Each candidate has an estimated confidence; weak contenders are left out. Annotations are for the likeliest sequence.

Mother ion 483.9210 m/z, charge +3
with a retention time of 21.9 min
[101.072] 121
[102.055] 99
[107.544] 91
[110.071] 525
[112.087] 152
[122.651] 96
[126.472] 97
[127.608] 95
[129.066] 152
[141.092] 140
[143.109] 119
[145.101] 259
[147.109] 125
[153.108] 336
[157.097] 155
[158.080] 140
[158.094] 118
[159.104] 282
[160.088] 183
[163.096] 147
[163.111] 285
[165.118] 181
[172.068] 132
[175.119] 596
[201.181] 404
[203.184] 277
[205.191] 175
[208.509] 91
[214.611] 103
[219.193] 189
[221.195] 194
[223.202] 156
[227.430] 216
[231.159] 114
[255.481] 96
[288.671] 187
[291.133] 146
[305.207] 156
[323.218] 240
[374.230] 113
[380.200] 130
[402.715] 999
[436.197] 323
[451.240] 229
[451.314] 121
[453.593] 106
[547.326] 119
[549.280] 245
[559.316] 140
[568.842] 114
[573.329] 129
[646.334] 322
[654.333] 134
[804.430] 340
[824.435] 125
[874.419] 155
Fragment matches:
ion	m/z
y1 +R	175.119
y3 +C(cam)T	436.197
y4 +L	549.280
y5 +P	646.334
y8 +GGN	874.419
b1²⁺ +(itraq8)-R	231.159
b2²⁺ +D	288.671
b5 +GGN	804.430
b5²⁺	402.715
b6²⁺ +P	451.240
y1-NH3	158.094
b2-NH3	559.316
imm. R-NH3	112.087
Possible identities:
1) (itraq8)-RDGGNPLC(cam)TR (99%)
Chemical formula: C51[13C]7H100N21[15N]O19S | Precursor mass error: -3.4 ppm | Cleavages seen: 6 of 9 | Measured neutral mass: 1448.741 Da

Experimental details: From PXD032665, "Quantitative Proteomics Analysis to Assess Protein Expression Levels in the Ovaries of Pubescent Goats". Sample source (organism): Capra hircus. Experimental condition: strain: Anhui white goat; material: ovary; itraq mix: prepubertal and pubertal ovaries. Protein digestion was performed with trypsin. These spectra were measured on Q Exactive HF.